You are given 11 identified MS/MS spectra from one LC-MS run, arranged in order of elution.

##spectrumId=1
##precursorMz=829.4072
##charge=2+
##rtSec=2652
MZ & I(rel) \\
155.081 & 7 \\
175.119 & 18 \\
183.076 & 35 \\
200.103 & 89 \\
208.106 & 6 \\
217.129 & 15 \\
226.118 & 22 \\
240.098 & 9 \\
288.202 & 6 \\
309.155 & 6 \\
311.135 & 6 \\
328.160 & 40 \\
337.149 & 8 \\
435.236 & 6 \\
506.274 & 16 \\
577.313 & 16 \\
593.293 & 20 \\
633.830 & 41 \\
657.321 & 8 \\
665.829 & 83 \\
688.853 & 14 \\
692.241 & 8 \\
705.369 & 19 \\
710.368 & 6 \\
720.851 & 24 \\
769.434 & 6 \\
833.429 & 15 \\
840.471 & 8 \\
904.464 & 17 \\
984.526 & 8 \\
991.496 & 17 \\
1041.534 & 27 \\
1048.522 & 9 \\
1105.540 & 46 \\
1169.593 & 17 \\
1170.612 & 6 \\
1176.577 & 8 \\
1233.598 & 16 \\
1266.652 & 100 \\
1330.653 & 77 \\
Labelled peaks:
ion	m/z
y(1) +R	175.119
y(2) +L	288.202
y(3) +M(+15.99)	435.236
y(4) +A	506.274
y(5) +A	577.313
y(6) +Q	705.369
y(7) +Q	833.429
y(8) +A	904.464
y(9) +S	991.496
y(10) +G	1048.522
y(11) +G	1105.540
y(12) +A	1176.577
y(13) +G	1233.598
y(14) +P	1330.653
y(14)^2	665.829
b(2) +AQ	200.103
b(3) +Q	328.160
y(7)-CH4SO	769.434
y(8)-CH4SO	840.471
y(10)-CH4SO	984.526
y(11)-CH4SO	1041.534
y(13)-CH4SO	1169.593
y(14)-CH4SO	1266.652
y(14)-CH4SO^2	633.830
y(14)-NH3^2	657.321
y(15)-H2O^2	720.851
b(2)-NH3	183.076
b(3)-NH3	311.135
internal PG	155.081
internal QP	226.118
Best hit: AQQPGAGGSAQQAAM(+15.99)LR (confident)
Precursor mass error: -0.2 ppm; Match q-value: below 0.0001; Taxon: Chlamydomonas reinhardtii; Measured neutral mass: 1656.800 Da; Stretches of unproven order: A1-Q2

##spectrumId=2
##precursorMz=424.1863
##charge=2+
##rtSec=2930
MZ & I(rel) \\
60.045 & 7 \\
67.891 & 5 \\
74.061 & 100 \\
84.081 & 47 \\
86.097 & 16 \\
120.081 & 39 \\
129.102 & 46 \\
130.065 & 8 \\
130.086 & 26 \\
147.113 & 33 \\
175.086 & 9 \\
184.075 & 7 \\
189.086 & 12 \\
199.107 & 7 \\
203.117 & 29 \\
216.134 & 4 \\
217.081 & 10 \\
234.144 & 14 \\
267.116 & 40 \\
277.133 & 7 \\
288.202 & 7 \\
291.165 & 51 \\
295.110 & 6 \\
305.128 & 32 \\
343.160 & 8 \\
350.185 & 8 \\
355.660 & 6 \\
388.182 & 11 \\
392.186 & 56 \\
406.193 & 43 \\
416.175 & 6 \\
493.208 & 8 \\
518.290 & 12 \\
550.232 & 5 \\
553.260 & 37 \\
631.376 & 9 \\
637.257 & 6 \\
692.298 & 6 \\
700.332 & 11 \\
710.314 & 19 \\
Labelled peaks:
ion	m/z
y(1) +K	147.113
y(2) +S	234.144
y(3) +G	291.165
y(4) +D	406.193
y(5) +F	553.260
y(5)^2	277.133
y(6) +F	700.332
b(2) +M(+15.99)F	295.110
y(1)-H2O	129.102
y(1)-NH3	130.086
y(2)-H2O	216.134
y(4)-H2O	388.182
b(4)-CH4SO	493.208
b(5)-CH4SO	550.232
b(6)-CH4SO	637.257
a(2)	267.116
precursor-CH4SO^2	392.186
imm S	60.045
imm K-NH3	84.081
imm F	120.081
Best hit: M(+15.99)FFDGSK (confident)
Precursor mass error: -0.2 ppm; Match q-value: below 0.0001; Measured neutral mass: 846.358 Da; Stretches of unproven order: none

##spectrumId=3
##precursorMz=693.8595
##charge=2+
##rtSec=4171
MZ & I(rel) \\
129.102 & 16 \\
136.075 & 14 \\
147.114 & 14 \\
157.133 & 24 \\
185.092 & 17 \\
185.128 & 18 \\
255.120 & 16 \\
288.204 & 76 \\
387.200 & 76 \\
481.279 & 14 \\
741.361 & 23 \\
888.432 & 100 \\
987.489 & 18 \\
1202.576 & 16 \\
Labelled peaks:
ion	m/z
y(2) +LR	288.204
y(6)	741.361
y(7) +F	888.432
y(8) +V	987.489
y(10) +NT	1202.576
b(2) +AI	185.128
b(5)-H2O	481.279
a(2)	157.133
Best hit: AINTVFNHSDLR (fairly confident)
Precursor mass error: -0.5 ppm; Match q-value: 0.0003; Taxon: Chlamydomonas reinhardtii; Measured neutral mass: 1385.704 Da; Stretches of unproven order: A1-I2, N3-T4, N7-D10, L11-R12

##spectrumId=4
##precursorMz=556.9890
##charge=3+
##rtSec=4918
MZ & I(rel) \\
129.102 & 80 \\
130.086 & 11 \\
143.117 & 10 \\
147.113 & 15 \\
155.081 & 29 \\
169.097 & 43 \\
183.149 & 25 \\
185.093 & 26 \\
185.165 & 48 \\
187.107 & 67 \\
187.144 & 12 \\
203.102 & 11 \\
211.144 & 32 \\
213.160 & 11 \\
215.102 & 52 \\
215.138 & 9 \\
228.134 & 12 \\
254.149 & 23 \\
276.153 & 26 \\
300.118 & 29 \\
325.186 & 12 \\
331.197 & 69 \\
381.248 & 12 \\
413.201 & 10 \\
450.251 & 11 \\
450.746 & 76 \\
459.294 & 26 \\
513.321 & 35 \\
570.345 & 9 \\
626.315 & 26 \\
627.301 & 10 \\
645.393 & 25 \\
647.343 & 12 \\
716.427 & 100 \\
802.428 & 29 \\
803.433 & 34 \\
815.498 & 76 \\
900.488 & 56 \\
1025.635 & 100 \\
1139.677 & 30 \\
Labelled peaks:
ion	m/z
y(1) +K	147.113
y(3) +PS	331.197
y(4) +K	459.294
y(6) +SV	645.393
y(7) +A	716.427
y(8) +V	815.498
y(10) +PL	1025.635
y(10)^2	513.321
y(11) +N	1139.677
y(11)^2	570.345
b(2) +VD	215.102
y(1)-H2O	129.102
y(1)-NH3	130.086
b(6)-H2O	626.315
b(6)-NH3	627.301
a(2)	187.107
internal PL-CO	183.149
internal PS	185.093
internal LV-CO	185.165
internal TL-CO	187.144
internal TT	203.102
internal PL	211.144
internal LV	213.160
internal TL	215.138
internal LN	228.134
internal LNP	325.186
internal PLVA	381.248
Best hit: VDTTLNPLVASVKPSK (confident)
Precursor mass error: -0.4 ppm; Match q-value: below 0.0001; Taxon: Chlamydomonas reinhardtii; Measured neutral mass: 1667.945 Da; Stretches of unproven order: V1-D2, T3-L5, P7-L8, S11-V12, P14-S15

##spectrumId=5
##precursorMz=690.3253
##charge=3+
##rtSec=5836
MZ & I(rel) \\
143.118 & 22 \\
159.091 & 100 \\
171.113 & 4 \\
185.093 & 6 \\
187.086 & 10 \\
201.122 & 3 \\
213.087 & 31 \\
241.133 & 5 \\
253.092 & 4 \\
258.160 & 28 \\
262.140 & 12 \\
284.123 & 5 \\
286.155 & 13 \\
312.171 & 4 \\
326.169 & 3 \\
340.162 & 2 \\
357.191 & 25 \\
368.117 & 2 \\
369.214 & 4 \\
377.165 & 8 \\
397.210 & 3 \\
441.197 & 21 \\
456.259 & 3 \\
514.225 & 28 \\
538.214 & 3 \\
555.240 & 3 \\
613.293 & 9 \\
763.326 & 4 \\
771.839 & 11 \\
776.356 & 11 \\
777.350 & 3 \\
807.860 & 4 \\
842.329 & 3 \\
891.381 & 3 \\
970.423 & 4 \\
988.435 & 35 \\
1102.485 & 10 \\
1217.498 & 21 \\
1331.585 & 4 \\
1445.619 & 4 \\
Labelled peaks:
ion	m/z
y(2) +DK	262.140
y(3) +D	377.165
y(4) +H	514.225
y(5) +V	613.293
y(6) +Y	776.356
y(7) +D	891.381
y(8) +P	988.435
y(9) +N	1102.485
y(10) +D	1217.498
y(12) +DI	1445.619
y(13)^2 +P	771.839
b(2) +GI	171.113
b(3) +W	357.191
b(4) +V	456.259
y(8)-H2O	970.423
y(13)-NH3^2	763.326
a(2)	143.118
internal PD-CO	185.093
internal PD	213.087
internal HD	253.092
internal WV-CO	258.160
internal APD	284.123
internal WV	286.155
internal PDI	326.169
internal HDD	368.117
internal APDI	397.210
internal PDID	441.197
internal PDIDN	555.240
imm W	159.091
Best hit: GIWVAPDIDNPDYVHDDK (confident)
Precursor mass error: +0.1 ppm; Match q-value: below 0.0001; Taxon: Chlamydomonas reinhardtii; Measured neutral mass: 2067.954 Da; Stretches of unproven order: G1-I2, D7-I8, D17-K18

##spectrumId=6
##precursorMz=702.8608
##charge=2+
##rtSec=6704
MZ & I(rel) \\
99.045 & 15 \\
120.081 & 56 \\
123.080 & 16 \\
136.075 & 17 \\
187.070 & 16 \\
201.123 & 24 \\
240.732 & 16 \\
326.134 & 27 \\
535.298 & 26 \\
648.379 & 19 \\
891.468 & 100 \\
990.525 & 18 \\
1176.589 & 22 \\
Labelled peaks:
ion	m/z
y(5)	535.298
y(6) +L	648.379
y(8) +NE	891.468
y(9) +V	990.525
y(11) +DA	1176.589
b(3)-H2O	326.134
a(2)	201.123
internal DA	187.070
imm F	120.081
Best hit: EVDAVNELFAAAR (fairly confident)
Precursor mass error: +1.8 ppm; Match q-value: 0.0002; Taxon: Chlamydomonas reinhardtii; Measured neutral mass: 1403.707 Da; Stretches of unproven order: E1-V2, D3-A4, N6-E7, F9-R13

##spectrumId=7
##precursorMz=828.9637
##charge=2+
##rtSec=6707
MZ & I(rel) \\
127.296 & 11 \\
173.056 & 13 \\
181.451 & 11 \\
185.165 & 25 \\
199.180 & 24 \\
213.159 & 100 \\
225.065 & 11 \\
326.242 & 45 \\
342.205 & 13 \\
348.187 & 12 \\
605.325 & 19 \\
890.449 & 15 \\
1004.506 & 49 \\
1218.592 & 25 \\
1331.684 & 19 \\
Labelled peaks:
ion	m/z
y(3) +SNK	348.187
y(6) +SAV	605.325
y(9) +GDI	890.449
y(10) +N	1004.506
y(12) +DV	1218.592
y(13) +L	1331.684
b(2) +VL	213.159
b(3) +L	326.242
a(2)	185.165
internal GD	173.056
Best hit: VLLLDVNGDISAVSNK (fairly confident)
Precursor mass error: +2.1 ppm; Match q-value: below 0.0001; Taxon: Chlamydomonas reinhardtii; Measured neutral mass: 1655.913 Da; Stretches of unproven order: V1-L2, D5-V6, G8-I10, S11-V13, S14-K16

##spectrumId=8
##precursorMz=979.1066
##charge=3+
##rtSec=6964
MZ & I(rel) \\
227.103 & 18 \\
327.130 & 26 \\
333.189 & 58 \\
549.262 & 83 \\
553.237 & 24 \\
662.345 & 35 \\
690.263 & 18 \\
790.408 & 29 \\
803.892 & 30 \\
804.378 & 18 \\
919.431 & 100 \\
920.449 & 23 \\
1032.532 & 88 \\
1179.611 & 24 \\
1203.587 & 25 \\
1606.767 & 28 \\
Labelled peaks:
ion	m/z
y(3) +SAR	333.189
y(5) +TD	549.262
y(6) +L	662.345
y(7) +Q	790.408
y(8) +E	919.431
y(9) +I	1032.532
y(10) +F	1179.611
y(14)	1606.767
y(14)^2	803.892
b(7)	690.263
internal PE	227.103
internal PND	327.130
Best hit: EESEGSASTGPAPEPNDTFIEQLTDSAR (fairly confident)
Precursor mass error: -0.8 ppm; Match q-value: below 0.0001; Taxon: Chlamydomonas reinhardtii; Measured neutral mass: 2934.298 Da; Stretches of unproven order: E1-A7, S8-E14, P15-T18, T24-D25, S26-R28

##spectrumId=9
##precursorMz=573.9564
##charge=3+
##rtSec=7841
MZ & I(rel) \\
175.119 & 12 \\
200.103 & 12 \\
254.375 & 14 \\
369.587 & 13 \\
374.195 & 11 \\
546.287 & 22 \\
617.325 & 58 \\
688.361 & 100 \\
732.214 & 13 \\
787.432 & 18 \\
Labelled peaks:
ion	m/z
y(1) +R	175.119
y(4) +ELE	546.287
y(5) +A	617.325
y(6) +A	688.361
y(7) +V	787.432
b(2) +AQ	200.103
Best hit: AQFEATVDAVAAELER (fairly confident)
Precursor mass error: -0.1 ppm; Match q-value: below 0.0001; Taxon: Chlamydomonas reinhardtii; Measured neutral mass: 1718.847 Da; Stretches of unproven order: A1-Q2, F3-A9, E13-E15

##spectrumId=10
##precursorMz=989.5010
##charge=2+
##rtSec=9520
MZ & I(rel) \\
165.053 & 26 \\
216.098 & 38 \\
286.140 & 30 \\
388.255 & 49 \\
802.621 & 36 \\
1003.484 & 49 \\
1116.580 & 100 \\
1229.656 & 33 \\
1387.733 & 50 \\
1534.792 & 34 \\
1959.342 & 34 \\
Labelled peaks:
ion	m/z
y(4)	388.255
y(9)	1003.484
y(10) +L	1116.580
y(11) +I	1229.656
y(13) +SA	1387.733
y(14) +F	1534.792
b(3) +SAG	216.098
internal GLD	286.140
Best hit: SAGLDFSAILEEEVEGALK (fairly confident)
Precursor mass error: -3.4 ppm; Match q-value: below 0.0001; Taxon: Chlamydomonas reinhardtii; Measured neutral mass: 1976.987 Da; Stretches of unproven order: S1-G3, L4-D5, S7-A8, E11-E15, G16-K19

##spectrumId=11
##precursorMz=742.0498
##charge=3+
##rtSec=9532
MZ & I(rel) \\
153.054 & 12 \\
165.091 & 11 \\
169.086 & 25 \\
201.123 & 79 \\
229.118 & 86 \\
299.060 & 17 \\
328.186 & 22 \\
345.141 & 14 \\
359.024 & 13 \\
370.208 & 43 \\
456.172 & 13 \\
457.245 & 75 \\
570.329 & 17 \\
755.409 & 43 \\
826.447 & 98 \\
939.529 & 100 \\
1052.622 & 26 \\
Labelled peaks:
ion	m/z
y(3) +YFK	457.245
y(4) +I	570.329
y(6) +NA	755.409
y(7) +A	826.447
y(8) +L	939.529
y(9) +I	1052.622
b(2) +DL	229.118
b(3) +V	328.186
a(2)	201.123
internal QTD	345.141
internal LANA	370.208
Best hit: DLVQTDQWDAILANAIYFK (fairly confident)
Precursor mass error: +2.9 ppm; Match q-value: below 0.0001; Taxon: Chlamydomonas reinhardtii; Measured neutral mass: 2223.128 Da; Stretches of unproven order: D1-L2, Q4-A10, N14-A15, Y17-K19

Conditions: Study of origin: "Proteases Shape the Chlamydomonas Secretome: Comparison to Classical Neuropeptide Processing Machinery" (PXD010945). Organism(s): Chlamydomonas reinhardtii. Soluble secretome of mating Chlamydomonas reinhardtii gametes (plus and minus mixed) was analysed to find proteases and cleaved extracellular matrix proteins such as pherophorins. Proteins were fractionated by SDS-PAGE gel slices and identified by LC-MS/MS. Runs are replicate secretome preparations without a comparison between conditions. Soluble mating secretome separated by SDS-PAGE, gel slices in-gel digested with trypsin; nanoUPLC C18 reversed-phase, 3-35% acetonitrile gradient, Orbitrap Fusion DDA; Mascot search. Recorded for this sample: material: soluble secretome of mating gametes; extract: SDS-PAGE gel slice, tryptic digest. Protein cleavage by trypsin. Mass spectrometer used: Orbitrap Fusion.